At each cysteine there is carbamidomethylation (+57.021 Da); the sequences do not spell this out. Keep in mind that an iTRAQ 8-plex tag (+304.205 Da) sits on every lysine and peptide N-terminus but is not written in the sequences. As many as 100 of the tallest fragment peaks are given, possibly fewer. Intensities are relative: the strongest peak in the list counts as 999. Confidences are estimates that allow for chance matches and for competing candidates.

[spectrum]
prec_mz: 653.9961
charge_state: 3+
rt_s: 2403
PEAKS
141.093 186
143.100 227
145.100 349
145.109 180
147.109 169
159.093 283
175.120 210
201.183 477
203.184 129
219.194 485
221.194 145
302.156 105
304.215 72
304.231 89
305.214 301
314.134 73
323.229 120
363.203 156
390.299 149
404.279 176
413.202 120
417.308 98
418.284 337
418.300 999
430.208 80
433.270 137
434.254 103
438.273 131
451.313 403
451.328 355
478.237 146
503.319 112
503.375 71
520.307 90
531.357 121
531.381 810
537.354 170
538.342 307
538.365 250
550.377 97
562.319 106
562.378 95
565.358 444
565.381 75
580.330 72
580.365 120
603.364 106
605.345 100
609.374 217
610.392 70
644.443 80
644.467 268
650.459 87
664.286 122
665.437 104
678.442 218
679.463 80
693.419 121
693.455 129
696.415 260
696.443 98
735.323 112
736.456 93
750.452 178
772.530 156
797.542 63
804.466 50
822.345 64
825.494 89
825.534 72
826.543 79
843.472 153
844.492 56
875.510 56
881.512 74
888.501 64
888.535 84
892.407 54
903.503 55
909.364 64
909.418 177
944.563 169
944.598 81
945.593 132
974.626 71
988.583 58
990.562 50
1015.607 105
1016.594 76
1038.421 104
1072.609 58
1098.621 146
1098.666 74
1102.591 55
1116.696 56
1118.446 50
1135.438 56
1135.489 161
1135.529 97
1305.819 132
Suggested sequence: LFLFPESSAADDTSR
Certainty: firm, 99%
Alternatives: none close
PTMs: only the fixed ones
Matched intensity: 20%
Backbone bonds with an ion: 10 of 14
Species: Arachis hypogaea
Measured neutral mass: 1958.966 Da
What each peak is: {"175.120": "y1", "363.203": "y3", "664.286": "y6", "735.323": "y7", "822.345": "y8", "1038.421": "y10", "1135.489": "y11", "418.300": "b1", "565.358": "b2", "678.442": "b3", "1118.446": "y11-NH3", "390.299": "a1", "650.459": "a3", "305.214": "tag ion"}

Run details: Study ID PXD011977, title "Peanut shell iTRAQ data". organism=Arachis hypogaea. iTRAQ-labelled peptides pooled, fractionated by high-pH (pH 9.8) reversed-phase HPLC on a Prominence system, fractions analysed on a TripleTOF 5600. Digestion: trypsin. Spectra from TripleTOF 5600.